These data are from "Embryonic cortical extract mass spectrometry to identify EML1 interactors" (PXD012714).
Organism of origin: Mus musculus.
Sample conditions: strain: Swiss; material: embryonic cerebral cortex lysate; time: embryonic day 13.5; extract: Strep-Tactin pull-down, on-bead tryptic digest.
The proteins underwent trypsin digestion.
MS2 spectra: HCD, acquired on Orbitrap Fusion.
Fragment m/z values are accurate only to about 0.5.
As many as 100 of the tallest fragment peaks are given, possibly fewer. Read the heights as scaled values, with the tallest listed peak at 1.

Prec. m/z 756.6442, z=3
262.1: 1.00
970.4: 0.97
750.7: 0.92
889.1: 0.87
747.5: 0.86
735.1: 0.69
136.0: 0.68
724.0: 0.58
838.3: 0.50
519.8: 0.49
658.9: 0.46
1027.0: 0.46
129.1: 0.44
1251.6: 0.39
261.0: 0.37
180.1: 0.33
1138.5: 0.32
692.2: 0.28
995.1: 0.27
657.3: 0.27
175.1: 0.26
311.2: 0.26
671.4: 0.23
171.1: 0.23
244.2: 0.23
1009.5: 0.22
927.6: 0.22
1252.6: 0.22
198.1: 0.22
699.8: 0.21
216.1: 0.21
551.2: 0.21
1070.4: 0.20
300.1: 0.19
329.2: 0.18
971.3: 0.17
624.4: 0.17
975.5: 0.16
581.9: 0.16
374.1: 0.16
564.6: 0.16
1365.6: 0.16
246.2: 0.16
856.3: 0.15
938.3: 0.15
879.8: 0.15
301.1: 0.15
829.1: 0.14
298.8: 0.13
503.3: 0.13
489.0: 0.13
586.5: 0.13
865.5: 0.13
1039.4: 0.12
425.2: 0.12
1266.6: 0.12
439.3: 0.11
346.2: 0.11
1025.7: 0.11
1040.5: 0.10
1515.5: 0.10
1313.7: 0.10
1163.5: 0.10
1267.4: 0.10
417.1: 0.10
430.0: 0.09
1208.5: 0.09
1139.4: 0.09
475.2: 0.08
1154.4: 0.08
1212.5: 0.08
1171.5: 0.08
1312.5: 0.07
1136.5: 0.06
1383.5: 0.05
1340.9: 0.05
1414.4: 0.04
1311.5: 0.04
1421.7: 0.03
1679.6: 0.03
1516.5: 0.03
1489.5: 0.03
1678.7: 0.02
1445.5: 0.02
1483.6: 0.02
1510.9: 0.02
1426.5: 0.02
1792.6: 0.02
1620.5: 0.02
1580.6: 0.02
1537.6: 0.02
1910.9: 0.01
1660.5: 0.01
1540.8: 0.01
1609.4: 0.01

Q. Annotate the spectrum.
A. 262.1 is y2; 970.4 is y16^2; 750.7 is precursor-18^3; 889.1 is y15^2; 136.0 is imm Y; 838.3 is y14^2; 519.8 is y9^2; 658.9 is y11^2; 1027.0 is y17^2; 995.1 is b17-18^2; 175.1 is y1; 311.2 is b3-18; 671.4 is b11-18^2; 244.2 is y2-18; 198.1 is b2-18; 216.1 is b2; 551.2 is y5; 1070.4 is y18^2; 329.2 is b3; 879.8 is y15-18^2; 1515.5 is b12; 475.2 is b4-17; 1212.5 is b10-18; 1136.5 is y10-17; 1414.4 is y12-17; 1516.5 is b12 iso1

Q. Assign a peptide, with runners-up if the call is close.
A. QSIYTEDDYDERSDSSDSR
Confidence in the match: 99%